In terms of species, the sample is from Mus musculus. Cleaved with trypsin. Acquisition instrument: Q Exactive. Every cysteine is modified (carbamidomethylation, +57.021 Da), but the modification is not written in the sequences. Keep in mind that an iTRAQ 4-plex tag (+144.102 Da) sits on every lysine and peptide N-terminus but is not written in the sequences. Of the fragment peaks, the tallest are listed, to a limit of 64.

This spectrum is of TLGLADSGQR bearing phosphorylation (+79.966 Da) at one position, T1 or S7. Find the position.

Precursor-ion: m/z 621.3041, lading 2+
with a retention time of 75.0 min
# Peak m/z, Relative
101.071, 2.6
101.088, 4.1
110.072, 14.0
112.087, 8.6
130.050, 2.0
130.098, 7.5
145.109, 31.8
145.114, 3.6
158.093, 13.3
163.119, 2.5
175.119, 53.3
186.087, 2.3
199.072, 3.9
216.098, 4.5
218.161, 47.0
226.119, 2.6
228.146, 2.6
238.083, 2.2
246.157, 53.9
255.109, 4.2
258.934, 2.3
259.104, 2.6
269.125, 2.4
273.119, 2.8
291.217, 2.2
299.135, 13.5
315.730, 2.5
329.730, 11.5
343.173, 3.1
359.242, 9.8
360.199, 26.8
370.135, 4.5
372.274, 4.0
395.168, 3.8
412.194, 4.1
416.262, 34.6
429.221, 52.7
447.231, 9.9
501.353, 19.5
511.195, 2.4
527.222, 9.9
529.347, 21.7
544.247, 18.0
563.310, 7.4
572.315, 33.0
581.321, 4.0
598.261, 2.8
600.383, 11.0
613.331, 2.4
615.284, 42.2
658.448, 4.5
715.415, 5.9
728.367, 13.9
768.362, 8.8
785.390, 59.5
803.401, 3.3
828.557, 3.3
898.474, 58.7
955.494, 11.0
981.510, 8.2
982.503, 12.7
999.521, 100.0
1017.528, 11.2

On the basis of b1 at 246.157, b3 at 416.262 and b4 at 529.347, the site that fits is S7, not T1. S7 bears the modification, and the peptide is TLGLADS[Phospho]GQR.

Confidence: 0.99
Identified fragments: immonium Q at 101.071; immonium R-NH3 at 112.087; cleaved tag at 145.109; y1-NH3 at 158.093; y1 at 175.119; int GQ at 186.087; a1 at 218.161; b1 at 246.157; y3-NH3 at 343.173; b2 at 359.242; y3 at 360.199; b3 at 416.262; y4-H3PO4 at 429.221; a4 at 501.353; b4 at 529.347; y5-H3PO4 at 544.247; prec-H3PO4 2+ at 572.315; b5 at 600.383; y6-H3PO4 at 615.284; b6 at 715.415; y7-H3PO4 at 728.367; y8-H3PO4 at 785.390; y9-H3PO4 at 898.474